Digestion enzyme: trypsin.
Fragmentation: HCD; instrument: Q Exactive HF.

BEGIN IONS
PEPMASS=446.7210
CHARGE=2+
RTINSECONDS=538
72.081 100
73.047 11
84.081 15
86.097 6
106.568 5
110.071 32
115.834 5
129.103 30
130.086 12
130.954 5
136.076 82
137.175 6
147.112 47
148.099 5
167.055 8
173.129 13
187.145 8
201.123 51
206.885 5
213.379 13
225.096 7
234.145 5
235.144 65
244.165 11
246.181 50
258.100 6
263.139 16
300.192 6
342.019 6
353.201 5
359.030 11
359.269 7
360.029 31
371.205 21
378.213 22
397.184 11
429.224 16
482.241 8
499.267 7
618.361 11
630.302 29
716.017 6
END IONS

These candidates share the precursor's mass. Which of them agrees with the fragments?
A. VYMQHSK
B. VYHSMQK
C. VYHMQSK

Answer: A

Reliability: almost certain, 99%
Annotation:
* 72.081 = immonium V
* 136.076 = immonium Y
* 235.144 = a2
* 147.112 = y1
* 110.071 = immonium H
* 129.103 = y1-18
* 630.302 = y5
* 371.205 = y3
* 263.139 = b2
* 84.081 = immonium K-17
* 130.086 = y1-17
* 397.184 = y6^2
* 482.241 = y4-17
* 225.096 = int HS
* 499.267 = y4
* 234.145 = y2